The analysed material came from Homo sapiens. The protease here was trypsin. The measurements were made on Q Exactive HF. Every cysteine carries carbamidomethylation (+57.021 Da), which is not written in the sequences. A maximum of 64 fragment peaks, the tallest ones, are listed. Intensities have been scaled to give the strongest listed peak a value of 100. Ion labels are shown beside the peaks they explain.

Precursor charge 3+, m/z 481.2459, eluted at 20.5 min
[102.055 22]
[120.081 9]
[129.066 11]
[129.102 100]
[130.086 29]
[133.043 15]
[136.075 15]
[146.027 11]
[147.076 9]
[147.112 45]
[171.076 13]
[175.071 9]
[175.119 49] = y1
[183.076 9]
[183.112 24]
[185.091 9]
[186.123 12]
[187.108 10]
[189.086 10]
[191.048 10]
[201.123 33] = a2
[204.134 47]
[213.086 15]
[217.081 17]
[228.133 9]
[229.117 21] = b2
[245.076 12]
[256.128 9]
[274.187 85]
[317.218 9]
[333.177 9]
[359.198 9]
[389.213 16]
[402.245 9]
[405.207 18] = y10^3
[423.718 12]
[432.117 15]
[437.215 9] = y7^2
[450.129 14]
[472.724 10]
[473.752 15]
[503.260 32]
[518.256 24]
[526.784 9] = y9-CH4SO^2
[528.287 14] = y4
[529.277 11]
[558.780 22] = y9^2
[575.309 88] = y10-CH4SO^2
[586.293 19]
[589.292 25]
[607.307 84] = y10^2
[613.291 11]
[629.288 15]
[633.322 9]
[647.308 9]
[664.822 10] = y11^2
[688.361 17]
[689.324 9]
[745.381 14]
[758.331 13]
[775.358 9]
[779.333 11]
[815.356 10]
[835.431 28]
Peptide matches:
1. IDPSRPM[+15.9949]TPQQR - 85%
2. IDPSRP[+15.9949]MTPQQR - 15%
The peaks do not settle the modification site.
Chemical formula: C59H100N20O20S
Theoretical neutral mass: 1440.7143 Da
Precursor error: +1.1 ppm
Share of listed intensity explained: 27%
Cleavages seen: 6 of 11
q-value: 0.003
Protein: Adipocyte enhancer-binding protein 1 (AEBP1, Q8IUX7)
Residues: 1005-1016
Taxon: Homo sapiens
Specificity: one end was not made by the enzyme
Order not fixed by the main ion series: S4-R5, P6-T8, P9-Q11